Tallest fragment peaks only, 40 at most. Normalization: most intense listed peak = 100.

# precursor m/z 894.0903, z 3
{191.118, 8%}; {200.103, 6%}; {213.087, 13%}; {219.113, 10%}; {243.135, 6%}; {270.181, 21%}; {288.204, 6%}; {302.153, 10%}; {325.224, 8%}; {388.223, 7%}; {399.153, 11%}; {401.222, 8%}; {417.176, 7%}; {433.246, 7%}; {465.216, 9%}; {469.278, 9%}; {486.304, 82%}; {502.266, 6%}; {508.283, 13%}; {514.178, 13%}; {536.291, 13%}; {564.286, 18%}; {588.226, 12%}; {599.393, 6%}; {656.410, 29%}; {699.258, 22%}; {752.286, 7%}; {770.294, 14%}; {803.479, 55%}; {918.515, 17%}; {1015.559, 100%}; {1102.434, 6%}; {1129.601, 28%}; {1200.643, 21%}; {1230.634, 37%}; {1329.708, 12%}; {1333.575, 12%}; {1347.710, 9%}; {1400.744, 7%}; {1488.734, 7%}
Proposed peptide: VGLMYPADDDGQAFANPDFGIPTIR (fairly confident, 90%)
Mods: none
Elemental formula: C120H178N30O38S
Theoretical neutral mass: 2679.2639 Da
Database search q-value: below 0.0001
Protein's organism: Frankia alni
Observed mass: 2679.249 Da
Order not shown by the fragments: V1-L3, P6-A13, P17-D18, P22-T23, I24-R25
Peak annotations: {"int. AF-CO": 191.118, "int. QA": 200.103, "int. PD": 213.087, "int. AF": 219.113, "b3": 270.181, "y2": 288.204, "int. GLM": 302.153, "int. PADD": 399.153, "b4": 401.222, "int. PDFG": 417.176, "int. GLMY": 465.216, "y4-NH3": 469.278, "y4": 486.304, "y9²⁺": 508.283, "int. PADDD": 514.178, "a5": 536.291, "b5": 564.286, "y5": 599.393, "y6": 656.410, "y7": 803.479, "y9": 1015.559, "y10": 1129.601, "y11": 1200.643, "y12-H2O": 1329.708, "b13": 1333.575, "y12": 1347.710, "y13-H2O": 1400.744}

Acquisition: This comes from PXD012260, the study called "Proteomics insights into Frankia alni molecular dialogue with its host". Taxon: Frankia alni ACN14a. Conditions of this sample: strain: ACN14a. Digestion enzyme: trypsin. Measured on Q Exactive.